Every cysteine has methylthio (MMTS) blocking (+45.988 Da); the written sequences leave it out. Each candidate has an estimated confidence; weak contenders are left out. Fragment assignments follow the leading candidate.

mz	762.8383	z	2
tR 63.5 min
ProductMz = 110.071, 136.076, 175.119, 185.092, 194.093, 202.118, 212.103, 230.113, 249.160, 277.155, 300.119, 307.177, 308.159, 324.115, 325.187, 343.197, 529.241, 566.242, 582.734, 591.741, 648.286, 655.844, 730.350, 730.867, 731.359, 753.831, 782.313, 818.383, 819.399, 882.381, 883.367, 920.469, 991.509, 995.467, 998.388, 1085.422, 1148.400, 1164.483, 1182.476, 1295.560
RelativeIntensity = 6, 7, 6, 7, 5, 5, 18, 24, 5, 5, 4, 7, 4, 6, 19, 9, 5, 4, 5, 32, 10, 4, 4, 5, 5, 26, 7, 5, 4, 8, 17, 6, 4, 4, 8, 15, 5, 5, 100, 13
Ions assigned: y1 +R 175.119; y2 +C 324.115; y4 +LE 566.242; y6 +SE 782.313; y7 +T 883.367; y8 +D 998.388; y9 +S 1085.422; y10 +P 1182.476; y10++ 591.741; y11 +L 1295.560; y11++ 648.286; b2 +QT 230.113; b3 +L 343.197; y10-H2O++ 582.734; b2-H2O 212.103; b3-H2O 325.187; a2 202.118; prec-H2O++ 753.831; int. PS 185.092; int. PSD 300.119
Candidates, best first:
* QTLPSDTSELECR [high, 99%]
Modified residues: only the fixed ones; Calculated mass: 1523.6596 Da; Error: +1.6 ppm; Explained intensity: 77%; Backbone bonds with an ion: 9 of 12; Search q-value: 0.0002; Source protein: Wiskott-Aldrich syndrome protein family member (Wasf2, Q5FWU0); Residues: 16-28; Taxon: Rattus norvegicus; Neutral mass: 1523.662 Da; Order taken from the database: Q1-T2, S8-E9, L10-E11

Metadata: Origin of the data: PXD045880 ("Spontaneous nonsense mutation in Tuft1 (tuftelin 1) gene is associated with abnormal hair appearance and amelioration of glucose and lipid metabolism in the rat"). The sample analysed here came from Rattus norvegicus. Recorded for this sample: strain: BXH6 recombinant inbred; material: liver; genotype: Tuft1 nonsense mutant. Cleaved with trypsin. Spectra were recorded on Orbitrap Exploris 480 using HCD fragmentation.